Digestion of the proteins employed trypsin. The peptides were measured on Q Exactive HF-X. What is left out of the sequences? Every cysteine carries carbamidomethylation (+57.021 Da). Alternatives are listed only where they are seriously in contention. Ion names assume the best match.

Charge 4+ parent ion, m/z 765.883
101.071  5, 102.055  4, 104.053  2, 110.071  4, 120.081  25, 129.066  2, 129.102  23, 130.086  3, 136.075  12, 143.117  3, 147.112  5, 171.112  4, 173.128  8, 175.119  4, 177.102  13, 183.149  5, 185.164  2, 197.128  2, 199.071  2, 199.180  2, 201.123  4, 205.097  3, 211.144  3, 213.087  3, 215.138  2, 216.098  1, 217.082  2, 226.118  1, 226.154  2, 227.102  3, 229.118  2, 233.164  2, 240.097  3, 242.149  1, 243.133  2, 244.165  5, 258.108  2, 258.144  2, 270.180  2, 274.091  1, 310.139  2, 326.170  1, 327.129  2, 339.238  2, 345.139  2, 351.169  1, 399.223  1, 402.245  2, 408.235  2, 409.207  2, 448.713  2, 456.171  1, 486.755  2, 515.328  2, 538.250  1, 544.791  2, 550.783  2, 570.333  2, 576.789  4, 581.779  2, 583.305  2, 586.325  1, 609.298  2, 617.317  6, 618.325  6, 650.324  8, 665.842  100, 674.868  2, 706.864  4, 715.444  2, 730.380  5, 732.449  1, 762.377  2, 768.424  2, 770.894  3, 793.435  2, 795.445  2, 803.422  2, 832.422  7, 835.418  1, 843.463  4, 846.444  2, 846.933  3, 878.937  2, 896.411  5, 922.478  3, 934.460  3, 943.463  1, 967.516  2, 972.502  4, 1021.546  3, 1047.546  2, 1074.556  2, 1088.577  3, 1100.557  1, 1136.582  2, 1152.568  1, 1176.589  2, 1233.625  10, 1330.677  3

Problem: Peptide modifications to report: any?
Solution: Yes, report oxidation on M21 and oxidation on M26.

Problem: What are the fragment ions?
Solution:
147.112  y1
351.169  y3
896.411  y8
448.713  y8²⁺
1152.568  y11
576.789  y11²⁺
650.324  y12²⁺
706.864  y13²⁺
770.894  y14²⁺
835.418  y15²⁺
878.937  y16²⁺
205.097  b2
934.460  b8
1047.546  b9
1176.589  b10
129.102  y1-H2O
130.086  y1-NH3
832.422  y8-CH4SO
1088.577  y11-CH4SO
544.791  y11-CH4SO²⁺
618.325  y12-CH4SO²⁺
674.868  y13-CH4SO²⁺
762.377  y14-NH3²⁺
846.933  y16-CH4SO²⁺
177.102  a2
327.129  int EQS-H2O
339.238  int PIK
345.139  int EQS
583.305  int PIKED
101.071  Imm-Q
102.055  Imm-E
104.053  Imm-M
120.081  Imm-F

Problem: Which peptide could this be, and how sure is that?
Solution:
  GFPIKEDFLEQSEQLFGAKPM[+15.9949]SLTGM[+15.9949]K, confident, 99%

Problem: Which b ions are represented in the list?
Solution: b2, b8, b9 and b10.

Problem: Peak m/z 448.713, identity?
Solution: What appears at m/z 448.713 is y8²⁺, namely the last 8 residues (PMSLTGMK), charge 2+.